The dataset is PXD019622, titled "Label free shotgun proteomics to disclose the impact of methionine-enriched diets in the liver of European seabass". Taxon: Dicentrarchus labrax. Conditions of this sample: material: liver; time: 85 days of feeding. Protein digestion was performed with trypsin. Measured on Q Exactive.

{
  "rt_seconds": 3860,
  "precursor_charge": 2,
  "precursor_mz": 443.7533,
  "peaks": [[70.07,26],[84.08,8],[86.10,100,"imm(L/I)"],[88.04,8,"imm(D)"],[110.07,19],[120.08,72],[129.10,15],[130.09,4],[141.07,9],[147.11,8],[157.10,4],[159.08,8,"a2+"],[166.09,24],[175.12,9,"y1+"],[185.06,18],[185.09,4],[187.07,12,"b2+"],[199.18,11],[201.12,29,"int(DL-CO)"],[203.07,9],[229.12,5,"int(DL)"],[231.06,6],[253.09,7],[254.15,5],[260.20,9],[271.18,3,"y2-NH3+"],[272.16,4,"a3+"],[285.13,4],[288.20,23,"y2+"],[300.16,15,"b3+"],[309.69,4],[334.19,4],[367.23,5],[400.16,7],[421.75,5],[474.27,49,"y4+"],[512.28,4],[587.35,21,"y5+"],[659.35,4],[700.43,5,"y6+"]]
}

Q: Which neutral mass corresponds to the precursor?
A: 885.492 Da, calculated as (m/z − 1.00728) × 2.

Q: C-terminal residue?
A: Arginine, symbol R.

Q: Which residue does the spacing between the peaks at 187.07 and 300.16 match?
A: The peaks are 113.09 apart, matching leucine or isoleucine (L/I) with residue mass 113.08.

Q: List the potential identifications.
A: ADLIGEIR (99%)

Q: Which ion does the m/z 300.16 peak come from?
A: m/z 300.16 is b3+: the first 3 residues (ADL), charge 1+.

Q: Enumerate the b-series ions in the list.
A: b2 and b3.

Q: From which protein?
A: histidine--tRNA ligase (hars, A0A8C4GHM4), residues 509 to 516.

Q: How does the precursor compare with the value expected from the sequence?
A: Referenced to the computed m/z of 443.7533, the error is +0.1 ppm.